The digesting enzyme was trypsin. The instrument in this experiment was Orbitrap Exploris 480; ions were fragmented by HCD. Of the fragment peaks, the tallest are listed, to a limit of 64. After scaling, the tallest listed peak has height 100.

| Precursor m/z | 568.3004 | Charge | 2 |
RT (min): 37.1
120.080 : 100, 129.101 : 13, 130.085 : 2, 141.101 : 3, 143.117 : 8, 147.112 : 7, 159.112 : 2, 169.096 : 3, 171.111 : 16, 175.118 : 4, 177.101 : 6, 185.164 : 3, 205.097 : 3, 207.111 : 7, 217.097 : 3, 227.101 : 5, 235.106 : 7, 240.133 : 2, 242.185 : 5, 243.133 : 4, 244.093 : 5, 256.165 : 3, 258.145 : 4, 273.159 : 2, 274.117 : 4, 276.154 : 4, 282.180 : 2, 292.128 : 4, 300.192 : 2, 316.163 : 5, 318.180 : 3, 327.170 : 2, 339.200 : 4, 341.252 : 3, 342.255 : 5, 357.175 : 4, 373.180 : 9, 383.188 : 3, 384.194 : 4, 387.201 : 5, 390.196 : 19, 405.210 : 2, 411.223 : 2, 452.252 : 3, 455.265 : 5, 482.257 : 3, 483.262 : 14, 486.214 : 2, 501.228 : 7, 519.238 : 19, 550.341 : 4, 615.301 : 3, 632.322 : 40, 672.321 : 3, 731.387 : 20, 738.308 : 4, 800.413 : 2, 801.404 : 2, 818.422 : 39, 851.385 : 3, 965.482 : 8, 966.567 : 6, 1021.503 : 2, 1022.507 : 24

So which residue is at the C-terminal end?
It is lysine (K).

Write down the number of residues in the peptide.
It has 10 residues.

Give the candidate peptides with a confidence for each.
LGFSVLENEK (99%)

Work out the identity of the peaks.
immonium F 120.080
y1-H2O 129.101
y1-NH3 130.085
a2 143.117
y1 147.112
b2 171.111
GF-CO internal 177.101
GF internal 205.097
FS-CO internal 207.111
FS-H2O internal 217.097
FS internal 235.106
LE internal 243.133
EN internal 244.093
y2-H2O 258.145
GFS-H2O internal 274.117
y2 276.154
SVL-H2O internal 282.180
GFS internal 292.128
SVL internal 300.192
b3 318.180
LEN internal 357.175
b4-H2O 387.201
y3 390.196
b4 405.210
LENE internal 486.214
y4-H2O 501.228
y4 519.238
y5-NH3 615.301
y5 632.322
y6 731.387
y7-H2O 800.413
y7-NH3 801.404
y7 818.422
y8 965.482
y9 1022.507

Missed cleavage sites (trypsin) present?
Count: 0.

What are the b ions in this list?
b2, b3 and b4.